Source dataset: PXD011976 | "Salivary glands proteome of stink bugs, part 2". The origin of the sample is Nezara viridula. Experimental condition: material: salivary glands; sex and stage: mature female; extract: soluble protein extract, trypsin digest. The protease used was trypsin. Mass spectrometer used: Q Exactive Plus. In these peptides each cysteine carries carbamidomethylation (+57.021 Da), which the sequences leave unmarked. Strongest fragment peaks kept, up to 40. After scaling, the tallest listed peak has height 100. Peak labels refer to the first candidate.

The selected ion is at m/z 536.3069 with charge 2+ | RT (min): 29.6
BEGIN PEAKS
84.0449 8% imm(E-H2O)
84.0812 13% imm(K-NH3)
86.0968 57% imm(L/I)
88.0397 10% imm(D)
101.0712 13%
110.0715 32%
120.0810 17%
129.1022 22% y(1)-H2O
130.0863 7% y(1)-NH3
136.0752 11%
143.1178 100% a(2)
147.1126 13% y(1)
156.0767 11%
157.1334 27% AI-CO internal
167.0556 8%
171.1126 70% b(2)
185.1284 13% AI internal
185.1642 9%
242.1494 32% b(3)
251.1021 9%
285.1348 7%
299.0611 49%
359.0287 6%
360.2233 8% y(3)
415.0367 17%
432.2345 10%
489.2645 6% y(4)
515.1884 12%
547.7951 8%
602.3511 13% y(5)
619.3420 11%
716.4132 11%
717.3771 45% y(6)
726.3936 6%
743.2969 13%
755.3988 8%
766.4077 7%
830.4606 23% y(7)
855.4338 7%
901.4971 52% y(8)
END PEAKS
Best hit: AVAIDLENVK
Confidence in the match: 0.99
Formula: C47H82N12O16
Calculated monoisotopic mass: 1070.5972 Da
Matched intensity: 65%
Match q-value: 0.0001
Protein match: Alpha-mannosidase (NEZAVI_LOCUS5631, A0A9P0EF50)
Position in protein: 327-336
Precursor neutral mass: 1070.599 Da
Stretches of unproven order: A1-V2, N8-V9